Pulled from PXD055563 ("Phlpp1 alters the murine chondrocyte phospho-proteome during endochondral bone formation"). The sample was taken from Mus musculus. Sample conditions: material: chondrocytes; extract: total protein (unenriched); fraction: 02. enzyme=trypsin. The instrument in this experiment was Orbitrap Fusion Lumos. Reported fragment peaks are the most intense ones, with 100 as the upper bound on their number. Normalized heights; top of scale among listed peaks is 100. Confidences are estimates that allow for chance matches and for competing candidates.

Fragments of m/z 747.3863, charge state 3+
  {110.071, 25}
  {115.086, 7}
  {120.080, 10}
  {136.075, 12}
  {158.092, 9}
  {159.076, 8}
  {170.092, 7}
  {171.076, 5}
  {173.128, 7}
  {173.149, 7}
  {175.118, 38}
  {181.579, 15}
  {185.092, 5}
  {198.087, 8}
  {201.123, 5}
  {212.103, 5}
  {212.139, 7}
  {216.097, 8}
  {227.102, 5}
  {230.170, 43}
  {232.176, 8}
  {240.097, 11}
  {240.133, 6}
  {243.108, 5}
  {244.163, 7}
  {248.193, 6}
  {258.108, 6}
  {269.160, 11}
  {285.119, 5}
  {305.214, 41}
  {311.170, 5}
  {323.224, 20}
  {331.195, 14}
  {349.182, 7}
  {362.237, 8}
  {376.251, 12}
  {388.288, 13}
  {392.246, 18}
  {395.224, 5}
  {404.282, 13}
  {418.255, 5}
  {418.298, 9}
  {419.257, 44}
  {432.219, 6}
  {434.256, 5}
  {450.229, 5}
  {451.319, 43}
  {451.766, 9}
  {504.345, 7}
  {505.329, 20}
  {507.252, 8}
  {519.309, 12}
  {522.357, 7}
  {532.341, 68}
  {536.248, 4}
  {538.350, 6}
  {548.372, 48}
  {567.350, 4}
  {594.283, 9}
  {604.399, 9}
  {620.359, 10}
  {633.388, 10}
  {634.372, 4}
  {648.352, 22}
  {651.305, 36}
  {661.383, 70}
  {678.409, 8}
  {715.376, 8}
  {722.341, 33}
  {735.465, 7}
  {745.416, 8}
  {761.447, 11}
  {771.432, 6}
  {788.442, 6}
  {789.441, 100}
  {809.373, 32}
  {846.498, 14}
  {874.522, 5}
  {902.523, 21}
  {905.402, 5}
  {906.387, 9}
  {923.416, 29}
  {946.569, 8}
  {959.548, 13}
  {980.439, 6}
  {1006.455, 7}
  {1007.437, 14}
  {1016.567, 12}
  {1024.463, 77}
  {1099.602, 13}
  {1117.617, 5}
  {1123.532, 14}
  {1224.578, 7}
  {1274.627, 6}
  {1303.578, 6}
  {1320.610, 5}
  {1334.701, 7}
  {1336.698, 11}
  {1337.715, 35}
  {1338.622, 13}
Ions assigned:
m/z 175.118: y(1)
m/z 349.182: y(3)
m/z 450.229: y(4)
m/z 507.252: y(5)
m/z 594.283: y(6)
m/z 651.305: y(7)
m/z 722.341: y(8)
m/z 809.373: y(9)
m/z 923.416: y(10)
m/z 1024.463: y(11)
m/z 1123.532: y(12)
m/z 1224.578: y(13)
m/z 1338.622: y(15)
m/z 419.257: b(1)
m/z 532.341: b(2)
m/z 661.383: b(3)
m/z 789.441: b(4)
m/z 902.523: b(5)
m/z 959.548: b(6)
m/z 1016.567: b(7)
m/z 1117.617: b(8)
m/z 158.092: y(1)-NH3
m/z 432.219: y(4)-H2O
m/z 905.402: y(10)-H2O
m/z 906.387: y(10)-NH3
m/z 1006.455: y(11)-H2O
m/z 1007.437: y(11)-NH3
m/z 1320.610: y(15)-H2O
m/z 771.432: b(4)-H2O
m/z 1099.602: b(8)-H2O
m/z 504.345: a(2)
m/z 633.388: a(3)
m/z 761.447: a(4)
m/z 159.076: internal GT
m/z 173.128: internal TV-CO
m/z 198.087: internal TN-H2O
m/z 201.123: internal TV
m/z 216.097: internal TN
m/z 240.097: internal EQ-H2O
m/z 258.108: internal EQ
m/z 305.214: intact tag
Rank 1: (tmtpro)-NLEQLGGTVTNSAGSGTSSR
Reliability: 99%
Modifications: a TMTpro tag on the N-terminus
Calculated mass: 2239.1365 Da
Matched intensity: 56%
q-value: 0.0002
Protein: Syntaxin-binding protein 2 (Stxbp2, Q64324)
Residues: 440-459
Species: Mus musculus
Stretches of unproven order: none